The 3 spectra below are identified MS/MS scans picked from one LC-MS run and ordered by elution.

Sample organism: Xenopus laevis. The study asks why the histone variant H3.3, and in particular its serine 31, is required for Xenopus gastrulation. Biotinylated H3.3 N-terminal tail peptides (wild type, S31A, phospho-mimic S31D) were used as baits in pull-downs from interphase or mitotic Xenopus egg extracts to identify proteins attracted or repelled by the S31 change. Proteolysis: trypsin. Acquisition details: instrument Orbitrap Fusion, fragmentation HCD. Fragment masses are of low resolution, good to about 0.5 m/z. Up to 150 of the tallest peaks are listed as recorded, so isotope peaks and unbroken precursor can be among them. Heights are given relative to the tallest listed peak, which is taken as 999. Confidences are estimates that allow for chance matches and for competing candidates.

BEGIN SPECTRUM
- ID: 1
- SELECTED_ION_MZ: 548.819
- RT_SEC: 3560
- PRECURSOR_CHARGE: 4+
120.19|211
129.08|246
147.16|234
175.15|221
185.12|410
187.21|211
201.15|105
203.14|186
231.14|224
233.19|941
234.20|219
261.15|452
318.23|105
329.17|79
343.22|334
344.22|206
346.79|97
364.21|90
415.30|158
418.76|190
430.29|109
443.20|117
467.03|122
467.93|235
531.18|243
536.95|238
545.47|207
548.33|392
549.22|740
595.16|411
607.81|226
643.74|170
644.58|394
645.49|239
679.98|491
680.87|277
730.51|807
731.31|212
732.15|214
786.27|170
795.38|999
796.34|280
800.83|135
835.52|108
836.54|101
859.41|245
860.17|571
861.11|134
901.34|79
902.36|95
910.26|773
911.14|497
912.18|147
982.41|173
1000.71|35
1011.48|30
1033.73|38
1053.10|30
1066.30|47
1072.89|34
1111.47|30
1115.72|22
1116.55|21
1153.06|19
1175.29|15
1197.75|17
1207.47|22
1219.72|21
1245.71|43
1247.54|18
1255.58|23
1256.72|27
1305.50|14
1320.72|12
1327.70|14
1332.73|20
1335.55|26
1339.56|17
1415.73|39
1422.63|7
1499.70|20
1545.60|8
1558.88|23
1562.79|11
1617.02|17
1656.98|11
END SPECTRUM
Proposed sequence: LFITEETAVVRPHAVAAVLR
Reliability: secure
Share of listed intensity explained: 40%
Backbone bonds with an ion: 10 of 19
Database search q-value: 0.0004
Order not fixed by the main ion series: L1-F2, T4-E5, R11-P12, H13-L19
Fragment matches: 175.15 y1; 418.76 y8²⁺; 545.47 y10²⁺; 364.21 y10³⁺; 595.16 y11²⁺; 644.58 y12²⁺; 430.29 y12³⁺; 679.98 y13²⁺; 730.51 y14²⁺; 795.38 y15²⁺; 910.26 y17²⁺; 261.15 b2; 1000.71 b19-H2O²⁺; 233.19 a2; 120.19 imm F

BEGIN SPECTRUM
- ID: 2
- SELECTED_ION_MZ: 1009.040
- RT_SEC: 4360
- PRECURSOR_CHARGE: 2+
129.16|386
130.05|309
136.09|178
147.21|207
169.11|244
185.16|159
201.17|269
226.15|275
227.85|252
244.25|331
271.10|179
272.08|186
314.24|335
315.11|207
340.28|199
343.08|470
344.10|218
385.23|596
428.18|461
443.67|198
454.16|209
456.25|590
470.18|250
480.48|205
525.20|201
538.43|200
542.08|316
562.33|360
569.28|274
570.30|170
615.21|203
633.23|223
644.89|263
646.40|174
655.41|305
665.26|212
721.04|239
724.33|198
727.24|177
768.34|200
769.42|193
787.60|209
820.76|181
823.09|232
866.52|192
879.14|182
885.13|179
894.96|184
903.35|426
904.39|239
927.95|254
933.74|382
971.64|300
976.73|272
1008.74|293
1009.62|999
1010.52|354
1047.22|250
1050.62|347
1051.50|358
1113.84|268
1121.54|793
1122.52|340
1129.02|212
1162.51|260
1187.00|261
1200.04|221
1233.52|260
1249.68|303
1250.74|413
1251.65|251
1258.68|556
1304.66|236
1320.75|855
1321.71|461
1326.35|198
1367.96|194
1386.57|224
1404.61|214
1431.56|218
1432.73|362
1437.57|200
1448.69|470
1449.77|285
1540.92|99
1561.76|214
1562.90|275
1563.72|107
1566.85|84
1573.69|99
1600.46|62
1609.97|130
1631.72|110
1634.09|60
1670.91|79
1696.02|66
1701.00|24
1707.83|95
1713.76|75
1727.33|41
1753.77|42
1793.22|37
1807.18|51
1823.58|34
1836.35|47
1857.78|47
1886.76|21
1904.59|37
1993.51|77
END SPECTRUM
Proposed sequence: AAAELLQAQAFGNVANTSLK
Reliability: secure
Share of listed intensity explained: 30%
Backbone bonds with an ion: 12 of 19
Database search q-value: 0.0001
Order not fixed by the main ion series: A1-E4, G12-V14, N16-T17, S18-L19
Fragment matches: 147.21 y1; 562.33 y5; 633.23 y6; 903.35 y9; 1050.62 y10; 1121.54 y11; 1249.68 y12; 1320.75 y13; 1448.69 y14; 1561.76 y15; 343.08 b4; 456.25 b5; 569.28 b6; 768.34 b8; 1670.91 b17; 129.16 y1-H2O; 1857.78 y18-NH3; 428.18 a5; 904.39 y9 13C; 1122.52 y11 13C; 1321.71 y13 13C; 1449.77 y14 13C

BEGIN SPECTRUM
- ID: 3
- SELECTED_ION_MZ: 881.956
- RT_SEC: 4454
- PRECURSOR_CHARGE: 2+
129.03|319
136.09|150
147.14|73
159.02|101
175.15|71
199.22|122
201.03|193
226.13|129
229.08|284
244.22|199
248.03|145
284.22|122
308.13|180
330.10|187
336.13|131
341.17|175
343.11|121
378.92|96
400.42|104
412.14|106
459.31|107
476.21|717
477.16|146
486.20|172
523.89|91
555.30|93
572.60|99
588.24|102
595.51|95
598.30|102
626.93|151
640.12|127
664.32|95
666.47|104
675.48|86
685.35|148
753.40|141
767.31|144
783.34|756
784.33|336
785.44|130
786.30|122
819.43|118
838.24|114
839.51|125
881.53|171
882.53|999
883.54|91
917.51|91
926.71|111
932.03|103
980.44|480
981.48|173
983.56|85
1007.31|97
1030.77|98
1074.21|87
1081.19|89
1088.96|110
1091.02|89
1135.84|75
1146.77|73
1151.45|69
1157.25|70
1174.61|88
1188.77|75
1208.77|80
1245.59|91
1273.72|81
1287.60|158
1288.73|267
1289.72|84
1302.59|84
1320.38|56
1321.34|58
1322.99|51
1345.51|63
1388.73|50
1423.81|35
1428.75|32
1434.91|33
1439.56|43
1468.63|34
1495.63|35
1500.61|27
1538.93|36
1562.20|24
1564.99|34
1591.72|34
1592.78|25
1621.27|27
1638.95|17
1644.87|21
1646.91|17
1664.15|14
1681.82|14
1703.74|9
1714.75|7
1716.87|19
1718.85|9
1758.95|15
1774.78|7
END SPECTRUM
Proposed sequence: VVYISCGEEHTAILTK
Reliability: probable
Share of listed intensity explained: 24%
Backbone bonds with an ion: 5 of 15
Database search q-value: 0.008
Order not fixed by the main ion series: Y3-I4, S5-E9, H10-L14
Fragment matches: 147.14 y1; 248.03 y2; 783.34 y7; 1288.73 y12; 199.22 b2; 980.44 b9; 129.03 y1-H2O; 343.11 y3-H2O; 1646.91 y15-NH3; 136.09 imm Y; 784.33 y7 13C; 981.48 b9 13C; 1289.72 y12 13C